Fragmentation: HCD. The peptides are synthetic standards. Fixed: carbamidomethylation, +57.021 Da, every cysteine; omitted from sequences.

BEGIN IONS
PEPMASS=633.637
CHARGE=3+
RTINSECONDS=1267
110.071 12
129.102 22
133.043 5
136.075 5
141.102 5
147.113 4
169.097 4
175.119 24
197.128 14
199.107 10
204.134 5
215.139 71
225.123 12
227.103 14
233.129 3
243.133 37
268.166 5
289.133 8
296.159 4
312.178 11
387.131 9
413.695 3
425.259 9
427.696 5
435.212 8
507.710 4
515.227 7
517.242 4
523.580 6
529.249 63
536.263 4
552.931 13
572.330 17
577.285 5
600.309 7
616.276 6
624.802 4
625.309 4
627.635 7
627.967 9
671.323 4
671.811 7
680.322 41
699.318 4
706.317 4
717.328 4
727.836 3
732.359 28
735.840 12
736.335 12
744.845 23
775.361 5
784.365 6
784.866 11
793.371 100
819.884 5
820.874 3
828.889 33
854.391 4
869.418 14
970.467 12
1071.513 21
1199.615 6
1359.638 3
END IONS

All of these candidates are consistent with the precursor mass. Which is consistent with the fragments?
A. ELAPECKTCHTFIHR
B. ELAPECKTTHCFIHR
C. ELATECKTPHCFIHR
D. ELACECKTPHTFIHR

B, i.e. ELAPECKTTHCFIHR. How many b and y ions match? 15 for A, 18 for B, 10 for C and 7 for D.

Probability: 99%
Ions assigned: 110.07 [immonium H], 133.04 [immonium C(cam)], 141.10 [int AP-CO], 169.10 [int AP], 175.12 [y1], 199.11 [int PE-CO], 215.14 [a2], 225.12 [b2-H2O], 227.10 [int PE], 243.13 [b2], 289.13 [int CK], 296.16 [b3-H2O], 312.18 [y2], 387.13 [int PEC], 425.26 [y3], 435.21 [y6^2+], 515.23 [int PECK], 529.25 [y12^3+], 536.26 [y8^2+], 552.93 [y13^3+], 572.33 [y4], 600.31 [y9^2+], 616.28 [int PECKT], 627.64 [precursor-H2O^3+], 627.97 [precursor-NH3^3+], 671.32 [y10-H2O^2+], 671.81 [y10-NH3^2+], 680.32 [y10^2+], 717.33 [int PECKTT], 732.36 [y5], 735.84 [y11-H2O^2+], 736.34 [y11-NH3^2+], 744.85 [y11^2+], 784.37 [y12-H2O^2+], 793.37 [y12^2+], 819.88 [y13-H2O^2+], 828.89 [y13^2+], 854.39 [b14-NH3^2+], 869.42 [y6], 970.47 [y7], 1071.51 [y8], 1199.62 [y9], 1359.64 [y10]